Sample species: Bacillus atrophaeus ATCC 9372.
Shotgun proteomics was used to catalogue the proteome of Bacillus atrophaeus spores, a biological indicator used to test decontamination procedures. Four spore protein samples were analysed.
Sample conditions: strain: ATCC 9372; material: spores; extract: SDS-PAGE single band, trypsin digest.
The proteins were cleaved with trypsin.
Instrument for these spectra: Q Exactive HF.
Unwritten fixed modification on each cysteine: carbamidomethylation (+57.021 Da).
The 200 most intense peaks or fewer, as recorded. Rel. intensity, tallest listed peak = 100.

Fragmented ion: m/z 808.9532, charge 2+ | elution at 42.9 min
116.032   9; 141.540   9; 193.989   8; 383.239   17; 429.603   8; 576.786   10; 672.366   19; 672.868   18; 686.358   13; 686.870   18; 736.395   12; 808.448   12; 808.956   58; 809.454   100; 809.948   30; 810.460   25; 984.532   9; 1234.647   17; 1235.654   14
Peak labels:
383.239,y3
984.532,b9
1234.647,b11
686.358,b12++
808.956,p++
809.454,p++ iso1
809.948,p++ iso2
1235.654,b11 iso1
Best hit: LFNGPIRGEHLHVK
Reliability: 60%
Other contenders: none of these [40%]
Neutral mass: 1615.892 Da